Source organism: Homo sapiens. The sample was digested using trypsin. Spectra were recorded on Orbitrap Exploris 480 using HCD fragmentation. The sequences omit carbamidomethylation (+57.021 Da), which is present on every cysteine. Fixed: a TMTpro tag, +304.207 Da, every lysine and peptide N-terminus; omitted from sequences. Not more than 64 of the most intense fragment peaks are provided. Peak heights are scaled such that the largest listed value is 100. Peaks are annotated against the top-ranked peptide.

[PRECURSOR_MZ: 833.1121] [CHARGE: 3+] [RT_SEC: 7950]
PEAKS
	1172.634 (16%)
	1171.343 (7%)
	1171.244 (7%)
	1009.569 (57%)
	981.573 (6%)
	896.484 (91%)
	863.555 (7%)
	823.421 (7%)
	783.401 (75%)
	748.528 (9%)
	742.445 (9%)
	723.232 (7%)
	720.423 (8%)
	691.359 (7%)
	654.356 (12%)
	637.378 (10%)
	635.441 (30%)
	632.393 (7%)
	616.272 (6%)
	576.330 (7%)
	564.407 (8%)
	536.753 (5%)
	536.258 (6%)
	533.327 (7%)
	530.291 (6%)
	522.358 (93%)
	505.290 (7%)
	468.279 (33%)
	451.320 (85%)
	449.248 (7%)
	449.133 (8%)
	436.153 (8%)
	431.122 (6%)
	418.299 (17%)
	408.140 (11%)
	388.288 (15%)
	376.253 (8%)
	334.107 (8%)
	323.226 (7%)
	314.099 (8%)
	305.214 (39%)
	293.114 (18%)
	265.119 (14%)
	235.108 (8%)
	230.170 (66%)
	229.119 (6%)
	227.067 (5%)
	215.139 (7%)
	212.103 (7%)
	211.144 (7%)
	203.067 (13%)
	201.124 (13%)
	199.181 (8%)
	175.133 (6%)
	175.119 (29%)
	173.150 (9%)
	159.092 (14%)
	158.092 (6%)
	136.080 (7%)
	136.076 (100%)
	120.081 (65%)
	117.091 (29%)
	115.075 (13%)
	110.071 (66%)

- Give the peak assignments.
  451.320	y1
522.358	y2
635.441	y3
748.528	y4
863.555	y5
468.279	b1
654.356	b2
783.401	b3
896.484	b4
1009.569	b5
1172.634	b6
981.573	a5
201.124	int DL-CO
203.067	int DS
229.119	int DL
265.119	int YE-CO
293.114	int YE
334.107	int DSM
408.140	int YED
449.133	int DSMD
136.076	Imm-Y
159.092	Imm-W
305.214	cleaved tag

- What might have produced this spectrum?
  YWELIYEDSMDLIAK
Posterior probability: 0.99

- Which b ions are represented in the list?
  b1, b2, b3, b4, b5 and b6.

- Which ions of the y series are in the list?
  y1, y2, y3, y4 and y5.